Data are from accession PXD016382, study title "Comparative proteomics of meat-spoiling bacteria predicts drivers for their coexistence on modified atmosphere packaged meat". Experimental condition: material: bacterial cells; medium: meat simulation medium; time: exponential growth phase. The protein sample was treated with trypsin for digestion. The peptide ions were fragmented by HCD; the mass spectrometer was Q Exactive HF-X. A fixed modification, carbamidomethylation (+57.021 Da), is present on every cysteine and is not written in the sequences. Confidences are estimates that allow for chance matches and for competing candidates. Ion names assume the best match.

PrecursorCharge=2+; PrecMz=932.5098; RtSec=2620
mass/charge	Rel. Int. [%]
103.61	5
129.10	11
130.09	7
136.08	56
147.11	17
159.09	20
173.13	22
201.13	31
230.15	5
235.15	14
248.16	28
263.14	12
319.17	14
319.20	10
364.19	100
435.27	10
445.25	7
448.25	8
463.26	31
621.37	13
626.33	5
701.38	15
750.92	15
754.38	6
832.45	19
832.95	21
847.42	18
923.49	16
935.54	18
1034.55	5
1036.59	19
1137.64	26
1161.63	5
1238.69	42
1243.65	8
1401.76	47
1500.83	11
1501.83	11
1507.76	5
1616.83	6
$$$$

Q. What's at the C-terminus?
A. Lysine, written K.

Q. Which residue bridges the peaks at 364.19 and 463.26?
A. Gap of 99.07 observed, consistent with residue mass 99.07 for valine (V).

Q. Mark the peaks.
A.
| m/z | ion |
|---|---|
| 129.10 | y1-H2O |
| 130.09 | y1-NH3 |
| 136.08 | imm. Y |
| 147.11 | y1 |
| 173.13 | a2 |
| 201.13 | b2 |
| 230.15 | y2-H2O |
| 235.15 | YV-CO internal |
| 248.16 | y2 |
| 263.14 | YV internal |
| 364.19 | b3 |
| 435.27 | a4 |
| 445.25 | b4-H2O |
| 463.26 | b4 |
| 621.37 | y5 |
| 626.33 | b5 |
| 701.38 | y12 2+ |
| 750.92 | y13 2+ |
| 832.45 | y14 2+ |
| 832.95 | y14 2+ isotope |
| 935.54 | y8 |
| 1036.59 | y9 |
| 1137.64 | y10 |
| 1238.69 | y11 |
| 1243.65 | b11 |
| 1401.76 | y12 |
| 1500.83 | y13 |
| 1501.83 | y13 isotope |

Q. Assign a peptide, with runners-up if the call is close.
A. SLYVYTTTGTRPYLTK, almost certain, 99%

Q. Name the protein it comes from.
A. Antibiotic biosynthesis monooxygenase (RAK27_07345, A0AAW9K525, Carnobacterium maltaromaticum), residues 2 to 17.

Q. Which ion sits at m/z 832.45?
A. The peak at m/z 832.45 is the ion y14 2+, which here means the last 14 residues (YVYTTTGTRPYLTK), charge 2+.